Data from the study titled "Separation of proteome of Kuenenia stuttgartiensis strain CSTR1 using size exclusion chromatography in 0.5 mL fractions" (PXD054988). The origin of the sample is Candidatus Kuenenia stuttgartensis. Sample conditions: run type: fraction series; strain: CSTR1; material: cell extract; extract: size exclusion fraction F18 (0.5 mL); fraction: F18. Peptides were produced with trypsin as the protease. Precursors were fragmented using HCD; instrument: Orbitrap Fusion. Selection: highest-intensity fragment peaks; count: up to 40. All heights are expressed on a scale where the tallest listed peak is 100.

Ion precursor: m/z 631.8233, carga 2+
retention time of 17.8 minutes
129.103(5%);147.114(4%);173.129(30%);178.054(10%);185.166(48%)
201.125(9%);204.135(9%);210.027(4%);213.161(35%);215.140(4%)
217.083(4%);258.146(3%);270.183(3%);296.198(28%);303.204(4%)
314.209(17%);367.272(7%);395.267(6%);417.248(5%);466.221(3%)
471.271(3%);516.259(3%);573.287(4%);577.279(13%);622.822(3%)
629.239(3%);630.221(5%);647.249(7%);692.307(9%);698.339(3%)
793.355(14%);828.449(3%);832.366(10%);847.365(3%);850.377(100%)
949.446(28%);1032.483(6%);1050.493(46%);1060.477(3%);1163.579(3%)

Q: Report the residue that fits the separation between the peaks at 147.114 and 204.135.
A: gap=57.021; residue=glycine (G); residue mass=57.021

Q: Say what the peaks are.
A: y1 at 147.11; y2 at 204.14; y3 at 303.20; y4 at 417.25; y5 at 577.28; y6 at 692.31; y7 at 793.36; y8 at 850.38; y9 at 949.45; y10 at 1050.49; y11 at 1163.58; b2 at 213.16; b3 at 314.21; y1-18 at 129.10; y8-18 at 832.37; y9-18(2+) at 466.22; y10-18 at 1032.48; y11-18(2+) at 573.29; b3-18 at 296.20; b4-18 at 395.27; a2 at 185.17; p-18(2+) at 622.82; int(TV-28) at 173.13; int(TV) at 201.13; int(LT) at 215.14; int(TD) at 217.08; int(TVG) at 258.15

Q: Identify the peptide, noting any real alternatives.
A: VLTVGTDC(+57.02)NVGK
ID confidence: almost certain, 99%

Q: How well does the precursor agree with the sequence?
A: The deviation from the calculated m/z of 631.8241 is -1.3 ppm.

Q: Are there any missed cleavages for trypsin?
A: Missed sites: 0.

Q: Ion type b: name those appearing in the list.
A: b2 and b3.

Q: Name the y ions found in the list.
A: y1, y2, y3, y4, y5, y6, y7, y8, y9, y10 and y11.